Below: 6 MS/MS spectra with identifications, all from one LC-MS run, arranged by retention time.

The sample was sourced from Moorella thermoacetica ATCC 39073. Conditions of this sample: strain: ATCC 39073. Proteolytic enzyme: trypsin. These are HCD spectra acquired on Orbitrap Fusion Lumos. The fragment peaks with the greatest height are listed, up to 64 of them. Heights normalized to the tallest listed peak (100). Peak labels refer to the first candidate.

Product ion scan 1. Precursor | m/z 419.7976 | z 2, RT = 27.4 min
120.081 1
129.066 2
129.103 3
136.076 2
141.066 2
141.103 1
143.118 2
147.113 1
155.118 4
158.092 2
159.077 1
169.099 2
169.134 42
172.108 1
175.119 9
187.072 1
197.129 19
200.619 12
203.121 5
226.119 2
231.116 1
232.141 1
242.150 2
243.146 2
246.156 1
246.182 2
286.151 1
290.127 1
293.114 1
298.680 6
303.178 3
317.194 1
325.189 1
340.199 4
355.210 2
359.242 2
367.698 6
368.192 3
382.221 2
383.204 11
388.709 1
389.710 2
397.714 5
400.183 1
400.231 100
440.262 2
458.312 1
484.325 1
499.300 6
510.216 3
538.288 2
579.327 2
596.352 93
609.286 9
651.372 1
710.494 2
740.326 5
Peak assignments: 175.119 [y1+] | 484.325 [y4+] | 710.494 [y6+] | 158.092 [y1-NH3+]
Assignment: KLILVPR
Match confidence: very likely
Molecular formula: C40H75N11O8
Calculated monoisotopic mass: 837.5800 Da
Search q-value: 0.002
Likely interfering peptide: AGIPVPAGR [z=2] - 129.066 [b2+] | 232.141 [y2+] | 242.150 [b3+] | 303.178 [y3+] | 400.231 [y4+] | 499.300 [y5+] | 596.352 [y6+]

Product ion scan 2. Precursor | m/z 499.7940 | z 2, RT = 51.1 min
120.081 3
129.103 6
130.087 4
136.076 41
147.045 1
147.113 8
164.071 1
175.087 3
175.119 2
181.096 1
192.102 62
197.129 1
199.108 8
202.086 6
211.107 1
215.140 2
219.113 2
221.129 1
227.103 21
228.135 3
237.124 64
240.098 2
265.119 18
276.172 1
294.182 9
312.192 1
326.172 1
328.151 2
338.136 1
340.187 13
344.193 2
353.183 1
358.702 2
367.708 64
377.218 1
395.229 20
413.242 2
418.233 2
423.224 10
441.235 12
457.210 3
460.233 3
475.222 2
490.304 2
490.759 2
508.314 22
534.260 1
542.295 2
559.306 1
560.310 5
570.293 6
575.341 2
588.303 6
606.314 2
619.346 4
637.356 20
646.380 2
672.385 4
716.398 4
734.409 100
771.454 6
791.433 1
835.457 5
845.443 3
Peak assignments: 175.119 [y1+] | 460.233 [y4+] | 559.306 [y5+] | 672.385 [y6+] | 771.454 [y7+] | 228.135 [b2+] | 211.107 [b2-NH3+]
Assignment: VQVLVPGMR
Match confidence: very likely
Molecular formula: C44H79N13O11S
Calculated monoisotopic mass: 997.5743 Da
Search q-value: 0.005
Likely interfering peptide: YTPEITFK [z=2] - 147.113 [y1+] | 265.119 [b2+] | 294.182 [y2+] | 395.229 [y3+] | 508.314 [y4+] | 637.356 [y5+] | 734.409 [y6+] | 835.457 [y7+]

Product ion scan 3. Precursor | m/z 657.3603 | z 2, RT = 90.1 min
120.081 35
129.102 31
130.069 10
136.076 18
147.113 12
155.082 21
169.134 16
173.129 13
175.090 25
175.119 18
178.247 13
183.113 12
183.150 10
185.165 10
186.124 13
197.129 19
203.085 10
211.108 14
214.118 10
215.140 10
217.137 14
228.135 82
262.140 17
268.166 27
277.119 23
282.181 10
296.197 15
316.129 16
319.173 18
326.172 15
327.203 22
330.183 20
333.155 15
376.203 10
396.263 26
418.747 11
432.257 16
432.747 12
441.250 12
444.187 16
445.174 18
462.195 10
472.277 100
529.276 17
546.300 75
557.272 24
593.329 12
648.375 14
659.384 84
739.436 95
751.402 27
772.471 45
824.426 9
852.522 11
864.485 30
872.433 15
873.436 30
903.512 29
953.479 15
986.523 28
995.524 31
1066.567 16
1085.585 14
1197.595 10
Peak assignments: 147.113 [y1+] | 262.140 [y2+] | 472.277 [y4+] | 739.436 [y7+] | 852.522 [y8+] | 593.329 [y11++] | 333.155 [b3+] | 462.195 [b4+] | 129.102 [y1-H2O+] | 316.129 [b3-NH3+] | 444.187 [b4-H2O+] | 445.174 [b4-NH3+] | 557.272 [b5-H2O+] | 824.426 [b8-H2O+] | 268.166 [IPG internal] | 326.172 [PLD internal] | 120.081 [imm. F]
Assignment: QGFEIPGIPLDK
Match confidence: near certain
Molecular formula: C61H96N14O18
Calculated monoisotopic mass: 1312.7027 Da
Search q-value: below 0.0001

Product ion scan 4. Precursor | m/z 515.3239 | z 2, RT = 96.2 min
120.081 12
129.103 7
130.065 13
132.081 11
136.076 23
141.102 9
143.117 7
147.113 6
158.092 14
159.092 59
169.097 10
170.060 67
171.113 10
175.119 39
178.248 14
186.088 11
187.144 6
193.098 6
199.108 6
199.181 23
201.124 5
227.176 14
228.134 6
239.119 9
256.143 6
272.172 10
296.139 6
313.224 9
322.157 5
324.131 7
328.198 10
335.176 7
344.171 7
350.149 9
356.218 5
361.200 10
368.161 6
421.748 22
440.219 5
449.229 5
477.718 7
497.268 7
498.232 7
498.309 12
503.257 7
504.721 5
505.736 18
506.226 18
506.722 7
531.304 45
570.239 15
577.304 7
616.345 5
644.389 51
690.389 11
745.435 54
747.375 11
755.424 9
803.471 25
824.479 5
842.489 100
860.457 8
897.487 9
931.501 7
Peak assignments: 147.113 [y1+] | 335.176 [y3+] | 577.304 [y5+] | 690.389 [y6+] | 803.471 [y7+] | 227.176 [b2+] | 129.103 [y1-H2O+] | 199.181 [a2+]
Assignment: LLLIEIMGK
Match confidence: very likely
Molecular formula: C48H88N10O12S
Calculated monoisotopic mass: 1028.6304 Da
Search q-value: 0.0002
Likely interfering peptide: WPTLGIWR [z=2] - 175.119 [y1+] | 361.200 [y2+] | 531.304 [y4+] | 644.389 [y5+] | 745.435 [y6+] | 842.489 [y7+]

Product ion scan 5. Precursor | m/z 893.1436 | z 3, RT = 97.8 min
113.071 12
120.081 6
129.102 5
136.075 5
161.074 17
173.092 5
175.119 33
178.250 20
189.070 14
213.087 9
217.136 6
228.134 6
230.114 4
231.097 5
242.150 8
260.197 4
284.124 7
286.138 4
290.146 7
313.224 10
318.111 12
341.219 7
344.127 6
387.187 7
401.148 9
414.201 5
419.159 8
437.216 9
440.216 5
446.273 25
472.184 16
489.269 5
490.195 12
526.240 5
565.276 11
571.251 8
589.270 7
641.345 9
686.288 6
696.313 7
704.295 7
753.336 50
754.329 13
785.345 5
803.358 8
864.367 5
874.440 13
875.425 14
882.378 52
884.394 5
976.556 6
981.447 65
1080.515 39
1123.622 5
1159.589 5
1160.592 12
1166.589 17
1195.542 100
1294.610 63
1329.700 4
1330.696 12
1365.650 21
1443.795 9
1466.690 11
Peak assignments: 175.119 [y1+] | 641.345 [y7+] | 1166.589 [y12+] | 414.201 [b3+] | 976.556 [b9+] | 1123.622 [b10+] | 120.081 [imm. F]
Assignment: RQELPGPVVFIFQPGEELPPGGASR
Match confidence: very likely
Molecular formula: C122H189N33O35
Calculated monoisotopic mass: 2676.4024 Da
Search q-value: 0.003
Likely interfering peptide: GMETAVDVVEGMQFDR [z=2] - 189.070 [b2+] | 290.146 [y2+] | 318.111 [b3+] | 419.159 [b4+] | 437.216 [y3+] | 490.195 [b5+] | 565.276 [y4+] | 696.313 [y5+] | 704.295 [b7+] | 753.336 [y6+] | 803.358 [b8+] | 882.378 [y7+] | 981.447 [y8+] | 1080.515 [y9+] | 1195.542 [y10+] | 1294.610 [y11+] | 1365.650 [y12+] | 1466.690 [y13+]

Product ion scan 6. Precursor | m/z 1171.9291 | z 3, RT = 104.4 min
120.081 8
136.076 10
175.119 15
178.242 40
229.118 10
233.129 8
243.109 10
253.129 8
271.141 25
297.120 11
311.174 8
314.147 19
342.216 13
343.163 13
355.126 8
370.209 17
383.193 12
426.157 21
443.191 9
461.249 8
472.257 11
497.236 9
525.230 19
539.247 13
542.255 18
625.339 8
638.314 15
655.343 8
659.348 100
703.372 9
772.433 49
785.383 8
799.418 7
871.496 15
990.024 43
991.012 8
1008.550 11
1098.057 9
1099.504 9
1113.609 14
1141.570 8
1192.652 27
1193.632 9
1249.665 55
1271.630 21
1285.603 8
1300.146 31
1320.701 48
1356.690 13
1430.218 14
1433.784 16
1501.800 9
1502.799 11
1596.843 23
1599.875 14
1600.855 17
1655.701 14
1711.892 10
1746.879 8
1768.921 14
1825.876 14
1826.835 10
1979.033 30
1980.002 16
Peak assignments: 175.119 [y1+] | 461.249 [y5+] | 659.348 [y7+] | 772.433 [y8+] | 871.496 [y9+] | 1008.550 [y10+] | 1192.652 [y12+] | 1249.665 [y13+] | 625.339 [y13++] | 1320.701 [y14+] | 1433.784 [y15+] | 1596.843 [y16+] | 1711.892 [y17+] | 1768.921 [y18+] | 1979.033 [y20+] | 990.024 [y20++] | 1098.057 [y22++] | 1141.570 [y23++] | 1271.630 [y25++] | 1300.146 [y26++] | 1356.690 [y27++] | 1430.218 [y28++] | 229.118 [b2+] | 343.163 [b3+] | 542.255 [b6+] | 655.343 [b7+] | 525.230 [b6-NH3+] | 638.314 [b7-NH3+] | 785.383 [b8-NH3+] | 243.109 [NAG internal] | 314.147 [NAGA internal] | 383.193 [PLGD internal] | 120.081 [imm. F] | 136.076 [imm. Y]
Assignment: VENAGAIFLGPYSSEPLGDYLAGPSHVLPTGGTAR
Match confidence: near certain
Molecular formula: C158H241N41O50
Calculated monoisotopic mass: 3512.7576 Da
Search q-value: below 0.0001